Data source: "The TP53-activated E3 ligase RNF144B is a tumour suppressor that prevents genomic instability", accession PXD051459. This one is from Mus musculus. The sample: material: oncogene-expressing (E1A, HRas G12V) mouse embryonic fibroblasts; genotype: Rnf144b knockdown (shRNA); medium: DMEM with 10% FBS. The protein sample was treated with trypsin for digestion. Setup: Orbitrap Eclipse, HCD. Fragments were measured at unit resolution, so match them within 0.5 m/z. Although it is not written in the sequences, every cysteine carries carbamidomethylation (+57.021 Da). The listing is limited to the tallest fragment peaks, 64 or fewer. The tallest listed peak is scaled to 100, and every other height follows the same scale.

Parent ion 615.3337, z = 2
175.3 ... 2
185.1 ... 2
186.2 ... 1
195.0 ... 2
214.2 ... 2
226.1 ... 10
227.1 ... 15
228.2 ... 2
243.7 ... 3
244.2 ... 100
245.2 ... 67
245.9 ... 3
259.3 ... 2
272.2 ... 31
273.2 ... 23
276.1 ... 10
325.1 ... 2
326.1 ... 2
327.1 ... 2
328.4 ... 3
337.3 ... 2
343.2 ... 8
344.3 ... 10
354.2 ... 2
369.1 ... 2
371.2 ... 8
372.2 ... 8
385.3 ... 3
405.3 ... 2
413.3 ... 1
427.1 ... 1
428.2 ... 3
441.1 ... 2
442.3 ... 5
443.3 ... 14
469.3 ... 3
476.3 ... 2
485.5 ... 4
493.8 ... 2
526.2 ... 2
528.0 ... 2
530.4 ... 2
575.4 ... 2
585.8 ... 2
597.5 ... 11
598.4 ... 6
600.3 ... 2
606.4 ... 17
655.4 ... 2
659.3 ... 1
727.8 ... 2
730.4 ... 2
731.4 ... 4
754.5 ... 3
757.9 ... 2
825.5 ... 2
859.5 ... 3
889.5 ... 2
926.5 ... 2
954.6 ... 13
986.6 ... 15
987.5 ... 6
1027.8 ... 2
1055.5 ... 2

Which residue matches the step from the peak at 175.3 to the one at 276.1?
The match is threonine (T): gap 100.8, residue mass 101.0.

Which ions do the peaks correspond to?
y1 = 175.3; y2 = 276.1; y4 = 476.3; y5 = 575.4; y9 = 986.6; y9^2 = 493.8; b2 = 244.2; b4 = 428.2; b7 = 754.5; b9 = 954.6; b2-H2O = 226.1; b2-NH3 = 227.1; a9 = 926.5; precursor-H2O^2 = 606.4; y9 13C = 987.5

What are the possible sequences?
SRPSQVVAETR [high, 99%]

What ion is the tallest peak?
m/z 244.2 = b2; the first 2 residues (SR), charge 1+.

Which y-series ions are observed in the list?
y1, y2, y4, y5 and y9.